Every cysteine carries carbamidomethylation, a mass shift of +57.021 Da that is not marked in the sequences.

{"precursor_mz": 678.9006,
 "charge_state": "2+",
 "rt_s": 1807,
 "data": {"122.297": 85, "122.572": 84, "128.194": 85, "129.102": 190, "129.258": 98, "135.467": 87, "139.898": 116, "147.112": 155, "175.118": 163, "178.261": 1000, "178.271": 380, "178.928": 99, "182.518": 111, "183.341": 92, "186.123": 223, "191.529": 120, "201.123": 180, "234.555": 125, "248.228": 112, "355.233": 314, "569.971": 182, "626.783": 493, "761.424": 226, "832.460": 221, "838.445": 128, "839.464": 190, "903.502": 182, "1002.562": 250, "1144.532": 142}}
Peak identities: 175.12 y1 +R, 761.42 y7, 832.46 y8 +A, 903.50 y9 +A, 1002.56 y10 +V, 355.23 b3 +LIQ
Match: LIQVAAGSSNLKR
Confidence: highly likely
Elemental formula: C58H105N19O18; Calculated monoisotopic mass: 1355.7885 Da; Matched intensity: 23%; From protein: aldehyde dehydrogenase (NAD(+)) (ALDH2, A0A096N8X2); Residues: 269-281; Neutral mass: 1355.787 Da; Stretches of unproven order: L1-Q3, G7-K12

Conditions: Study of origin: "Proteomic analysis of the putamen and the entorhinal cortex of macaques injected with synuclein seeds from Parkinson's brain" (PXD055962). Conditions of this sample: organism: Papio (baboon). Proteolysis was carried out with trypsin. Acquired on Orbitrap Fusion Lumos with HCD.